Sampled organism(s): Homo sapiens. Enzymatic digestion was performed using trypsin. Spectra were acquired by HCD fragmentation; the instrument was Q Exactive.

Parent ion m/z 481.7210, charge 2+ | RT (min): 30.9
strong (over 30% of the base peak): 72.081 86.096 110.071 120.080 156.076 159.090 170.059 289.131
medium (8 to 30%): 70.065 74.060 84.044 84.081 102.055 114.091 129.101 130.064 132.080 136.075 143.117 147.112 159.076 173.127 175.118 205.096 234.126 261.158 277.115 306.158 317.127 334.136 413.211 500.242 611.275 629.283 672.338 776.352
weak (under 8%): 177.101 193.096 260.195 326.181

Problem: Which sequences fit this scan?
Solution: WFESSGIH
Match probability: 0.99

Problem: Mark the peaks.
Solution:
84.04: E-H2O immonium
86.10: L/I immonium
102.06: E immonium
110.07: H immonium
120.08: F immonium
156.08: y1
159.09: W immonium
277.12: int(FE)
306.16: a2
326.18: y3
413.21: y4
500.24: y5
611.28: y6-H2O
629.28: y6
776.35: y7

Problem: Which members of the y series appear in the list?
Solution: y1, y3, y4, y5, y6 and y7.

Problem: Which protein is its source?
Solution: Multifunctional protein CAD (CAD, P27708), residues 75 to 82.

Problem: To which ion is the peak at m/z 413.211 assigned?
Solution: Assignment for m/z 413.211: y4, i.e. the last 4 residues (SGIH), charge 1+.

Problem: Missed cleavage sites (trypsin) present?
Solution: None were missed.